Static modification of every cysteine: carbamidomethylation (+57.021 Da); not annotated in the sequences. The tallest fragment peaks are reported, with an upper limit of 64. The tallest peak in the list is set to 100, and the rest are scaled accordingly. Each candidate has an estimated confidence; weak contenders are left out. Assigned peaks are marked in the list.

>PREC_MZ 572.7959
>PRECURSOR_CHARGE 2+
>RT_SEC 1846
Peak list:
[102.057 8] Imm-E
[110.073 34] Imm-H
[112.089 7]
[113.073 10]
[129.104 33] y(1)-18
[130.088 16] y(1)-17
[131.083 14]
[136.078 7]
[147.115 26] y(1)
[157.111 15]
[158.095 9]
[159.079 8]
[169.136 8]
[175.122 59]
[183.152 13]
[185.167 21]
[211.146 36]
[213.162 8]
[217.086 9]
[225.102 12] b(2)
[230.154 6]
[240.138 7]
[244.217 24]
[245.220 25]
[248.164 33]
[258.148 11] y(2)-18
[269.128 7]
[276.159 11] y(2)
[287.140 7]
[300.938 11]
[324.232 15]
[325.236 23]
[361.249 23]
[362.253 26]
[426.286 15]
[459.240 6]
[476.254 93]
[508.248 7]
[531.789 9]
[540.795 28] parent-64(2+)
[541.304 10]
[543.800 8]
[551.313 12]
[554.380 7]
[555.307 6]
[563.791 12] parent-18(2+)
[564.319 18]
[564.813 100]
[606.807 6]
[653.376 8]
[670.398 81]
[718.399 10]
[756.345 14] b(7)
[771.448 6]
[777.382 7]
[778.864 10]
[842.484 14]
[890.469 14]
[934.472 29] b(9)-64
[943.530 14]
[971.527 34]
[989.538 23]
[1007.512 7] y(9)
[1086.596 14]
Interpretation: HSEM(ox)LAAIEK (strong, 90%)
Monoisotopic mass: 1143.5594 Da
Intensity explained: 20%
Bond coverage: 5 of 9
Precursor neutral mass: 1143.577 Da
Residues whose order the peaks leave open: E3-A7

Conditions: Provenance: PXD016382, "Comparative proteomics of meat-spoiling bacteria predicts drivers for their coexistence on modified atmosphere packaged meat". Recorded for this sample: material: bacterial cells; medium: meat simulation medium; time: exponential growth phase. Proteins were cut into peptides with trypsin. Acquisition details: instrument Q Exactive HF-X, fragmentation HCD.